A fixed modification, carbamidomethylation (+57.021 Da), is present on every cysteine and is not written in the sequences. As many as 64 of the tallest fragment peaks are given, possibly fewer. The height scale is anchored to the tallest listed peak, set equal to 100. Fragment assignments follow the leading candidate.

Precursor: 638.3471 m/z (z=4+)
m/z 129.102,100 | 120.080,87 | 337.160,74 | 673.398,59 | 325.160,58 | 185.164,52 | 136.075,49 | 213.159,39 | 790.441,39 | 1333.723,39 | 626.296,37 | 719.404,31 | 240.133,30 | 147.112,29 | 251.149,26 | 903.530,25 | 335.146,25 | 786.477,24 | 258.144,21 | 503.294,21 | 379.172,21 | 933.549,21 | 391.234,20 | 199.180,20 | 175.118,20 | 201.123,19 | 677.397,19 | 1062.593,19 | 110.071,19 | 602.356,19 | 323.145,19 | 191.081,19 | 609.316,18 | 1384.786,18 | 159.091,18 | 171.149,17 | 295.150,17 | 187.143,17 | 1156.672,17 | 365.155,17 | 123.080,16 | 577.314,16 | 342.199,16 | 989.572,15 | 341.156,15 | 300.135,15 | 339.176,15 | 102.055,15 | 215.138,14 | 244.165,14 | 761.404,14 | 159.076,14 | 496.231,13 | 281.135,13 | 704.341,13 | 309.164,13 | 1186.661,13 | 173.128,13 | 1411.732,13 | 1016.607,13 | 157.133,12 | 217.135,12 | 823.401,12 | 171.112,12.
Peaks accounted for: y1-H2O at 129.10, y1 at 147.11, b2 at 251.15, y2-NH3 at 201.12, immonium H at 110.07, b5 at 609.32, immonium E at 102.06, b4 at 496.23, b7 at 823.40
Leading candidate: LHNMIVDLDNVVKKVQAAQSEAK
Certainty: tentative, 60%
Not ruled out: something unlisted - tentative, 40%
Neutral mass: 2549.359 Da

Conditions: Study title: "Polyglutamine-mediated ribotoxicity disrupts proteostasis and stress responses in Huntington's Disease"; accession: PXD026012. The study's record names Homo sapiens and Mus musculus. Conditions of this sample: method: HCD, Orbitrap MS/MS peak list (MaxQuant). The digestion used trypsin. Charge deconvolution was applied to those fragments whose charge was readable.